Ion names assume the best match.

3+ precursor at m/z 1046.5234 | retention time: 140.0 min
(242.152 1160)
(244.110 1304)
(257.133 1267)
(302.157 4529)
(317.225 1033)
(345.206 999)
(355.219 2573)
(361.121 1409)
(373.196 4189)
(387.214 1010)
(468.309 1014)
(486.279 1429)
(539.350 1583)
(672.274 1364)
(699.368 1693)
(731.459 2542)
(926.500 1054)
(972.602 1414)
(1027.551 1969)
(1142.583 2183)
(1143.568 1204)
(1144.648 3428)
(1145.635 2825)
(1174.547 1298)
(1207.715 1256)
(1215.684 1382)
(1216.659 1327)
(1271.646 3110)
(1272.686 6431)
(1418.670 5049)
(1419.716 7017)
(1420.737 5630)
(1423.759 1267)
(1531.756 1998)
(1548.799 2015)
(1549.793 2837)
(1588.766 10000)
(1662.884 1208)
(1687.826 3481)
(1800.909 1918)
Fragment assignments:
355.219 y3 +HAK
699.368 y6 +C[Carbamidomethyl]AI
926.500 y8 +NL
1027.551 y9 +T
1142.583 y10 +D
1418.670 y12 +FE
1531.756 y13 +L
1588.766 y14 +G
1687.826 y15 +V
1800.909 y16 +L
302.157 b3 +AVM
373.196 b4 +A
486.279 b5 +L
1174.547 b11
361.121 EAC[Carbamidomethyl] internal
Candidate: AVMALQEAC[Carbamidomethyl]EAYLVGLFEDTNLC[Carbamidomethyl]AIHAK
Conf.: good
Other possibilities: -
Mods: carbamidomethylation on C9 and carbamidomethylation on C23; Monoisotopic mass: 3136.5032 Da; Precursor error: +14.4 ppm; Explained intensity: 45%; Cleavages seen: 14 of 27; Precursor neutral mass: 3136.548 Da; Specificity: one end was not made by the enzyme; Order not fixed by the main ion series: A1-M3, Q6-A11, F17-E18, N21-L22, C23-I25, H26-K28

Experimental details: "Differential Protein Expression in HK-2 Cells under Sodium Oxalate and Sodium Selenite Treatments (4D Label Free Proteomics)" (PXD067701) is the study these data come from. Sample from Homo sapiens. Sample conditions: strain: HK-2; material: cells; treatment: sodium oxalate. For digestion, trypsin was used. The measurements used Q Exactive as the mass spectrometer and HCD for fragmentation.